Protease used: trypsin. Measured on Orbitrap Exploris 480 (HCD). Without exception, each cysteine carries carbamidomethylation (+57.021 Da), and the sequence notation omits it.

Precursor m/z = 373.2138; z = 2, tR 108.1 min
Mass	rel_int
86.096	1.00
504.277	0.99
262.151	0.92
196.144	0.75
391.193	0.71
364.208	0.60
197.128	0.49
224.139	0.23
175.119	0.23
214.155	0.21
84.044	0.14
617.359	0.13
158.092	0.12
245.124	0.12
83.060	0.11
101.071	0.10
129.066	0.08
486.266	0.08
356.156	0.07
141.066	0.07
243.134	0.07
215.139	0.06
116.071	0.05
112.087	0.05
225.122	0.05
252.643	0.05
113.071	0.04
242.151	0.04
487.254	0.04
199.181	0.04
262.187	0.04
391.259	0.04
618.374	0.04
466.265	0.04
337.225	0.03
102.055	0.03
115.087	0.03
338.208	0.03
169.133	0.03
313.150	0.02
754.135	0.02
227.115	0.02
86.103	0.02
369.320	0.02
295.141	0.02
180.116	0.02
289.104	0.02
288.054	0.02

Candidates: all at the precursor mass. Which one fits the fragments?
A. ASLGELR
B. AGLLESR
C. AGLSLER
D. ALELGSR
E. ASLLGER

B fits best. Count of matched b and y ions: 1 for A, 8 for B, 6 for C, 2 for D and 1 for E.

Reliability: almost certain, 98%
Ions assigned:
84.044: E-18 immonium
86.096: L/I immonium
101.071: a2
102.055: E immonium
112.087: R-17 immonium
129.066: b2
158.092: y1-17
175.119: y1
214.155: a3
215.139: internal LE-28
224.139: b3-18
225.122: internal LE-18
242.151: b3
243.134: internal LE
245.124: y2-17
252.643: y4(2+)
262.151: y2
337.225: b4-18
364.208: precursor-18(2+)
391.193: y3
466.265: b5-18
486.266: y4-18
487.254: y4-17
504.277: y4
617.359: y5